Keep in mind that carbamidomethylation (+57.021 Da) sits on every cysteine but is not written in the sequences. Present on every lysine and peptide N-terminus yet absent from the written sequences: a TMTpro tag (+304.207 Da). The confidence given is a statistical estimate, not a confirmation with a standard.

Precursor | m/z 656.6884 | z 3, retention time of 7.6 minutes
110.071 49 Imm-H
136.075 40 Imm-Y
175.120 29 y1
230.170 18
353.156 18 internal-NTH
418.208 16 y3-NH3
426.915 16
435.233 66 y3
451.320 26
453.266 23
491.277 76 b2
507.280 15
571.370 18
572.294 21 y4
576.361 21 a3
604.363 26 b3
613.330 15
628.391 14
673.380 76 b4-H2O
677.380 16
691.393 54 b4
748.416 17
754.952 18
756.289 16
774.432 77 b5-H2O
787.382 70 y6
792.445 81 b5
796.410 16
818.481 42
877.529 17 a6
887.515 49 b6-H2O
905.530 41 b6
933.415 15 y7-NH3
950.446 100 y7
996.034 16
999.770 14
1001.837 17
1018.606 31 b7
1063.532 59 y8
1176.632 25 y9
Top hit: GELSTLLYNTHPYR (0.99)
Share of listed intensity explained: 77%
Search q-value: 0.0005
Precursor neutral mass: 1967.043 Da

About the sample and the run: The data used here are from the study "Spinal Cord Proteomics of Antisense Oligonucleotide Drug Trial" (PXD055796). organism=Homo sapiens. The sample: run type: fraction series; material: spinal cord tissue; extract: high-pH reversed-phase peptide fraction; fraction: 06. The proteins underwent trypsin digestion. How were the spectra acquired? On Orbitrap Astral, using HCD.